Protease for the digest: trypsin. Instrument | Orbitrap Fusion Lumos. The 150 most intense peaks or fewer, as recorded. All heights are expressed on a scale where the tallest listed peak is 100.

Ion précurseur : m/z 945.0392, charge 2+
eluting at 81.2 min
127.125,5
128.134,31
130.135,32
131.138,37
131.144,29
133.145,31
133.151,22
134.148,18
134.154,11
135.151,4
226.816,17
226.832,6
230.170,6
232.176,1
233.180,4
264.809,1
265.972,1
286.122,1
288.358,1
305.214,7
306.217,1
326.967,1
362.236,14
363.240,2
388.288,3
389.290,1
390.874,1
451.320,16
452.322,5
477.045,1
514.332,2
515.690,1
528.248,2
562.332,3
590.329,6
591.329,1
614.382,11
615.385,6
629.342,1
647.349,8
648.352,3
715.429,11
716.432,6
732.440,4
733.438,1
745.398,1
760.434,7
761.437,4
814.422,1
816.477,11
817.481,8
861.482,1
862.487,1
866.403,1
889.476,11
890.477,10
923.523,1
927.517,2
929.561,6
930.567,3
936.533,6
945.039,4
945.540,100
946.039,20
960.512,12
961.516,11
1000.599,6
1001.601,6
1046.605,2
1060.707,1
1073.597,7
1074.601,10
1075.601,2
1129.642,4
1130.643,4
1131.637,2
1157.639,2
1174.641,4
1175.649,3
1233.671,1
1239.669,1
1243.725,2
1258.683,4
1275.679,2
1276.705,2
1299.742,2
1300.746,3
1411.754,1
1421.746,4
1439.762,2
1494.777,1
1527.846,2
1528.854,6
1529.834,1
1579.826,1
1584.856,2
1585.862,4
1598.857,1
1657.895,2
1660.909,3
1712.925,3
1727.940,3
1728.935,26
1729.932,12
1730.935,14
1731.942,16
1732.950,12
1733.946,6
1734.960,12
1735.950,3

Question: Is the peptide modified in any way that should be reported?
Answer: Yes, record a TMTpro tag on the N-terminus and a TMTpro tag on K12.

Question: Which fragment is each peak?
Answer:
reporter ion 127.125
reporter ion 128.134
reporter ion 130.135
reporter ion 131.138
reporter ion 131.144
reporter ion 133.145
reporter ion 133.151
reporter ion 134.148
reporter ion 134.154
reporter ion 135.151
int(PMG) 286.122
whole tag 305.214
whole tag isotope 306.217
b1 362.236
b1 isotope 363.240
y1 451.320
y1 isotope 452.322
int(PMGLE) 528.248
a3 562.332
b3 590.329
b3 isotope 591.329
y2 614.382
y2 isotope 615.385
b4-H2O 629.342
b4 647.349
b4 isotope 648.352
y3 715.429
y3 isotope 716.432
a5 732.440
a5 isotope 733.438
b5 760.434
b5 isotope 761.437
y4 816.477
y4 isotope 817.481
a6 861.482
b6 889.476
b6 isotope 890.477
y5 929.561
y5 isotope 930.567
precursor++ 945.039
b7 960.512
b7 isotope 961.516
y6 1000.599
y6 isotope 1001.601
b8 1073.597
y7 1129.642
y7 isotope 1130.643
y7 2nd isotope 1131.637
b9 1174.641
b9 isotope 1175.649
y9 1299.742
y9 isotope 1300.746
y11 1527.846

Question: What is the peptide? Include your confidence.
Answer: [TMTpro]-GPMGLEALTTYK[TMTpro]
Est. probability: 99%
Competing matches: none close

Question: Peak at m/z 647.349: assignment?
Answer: The peak at m/z 647.349 belongs to b4, i.e. the first 4 residues (GPMG), charge 1+.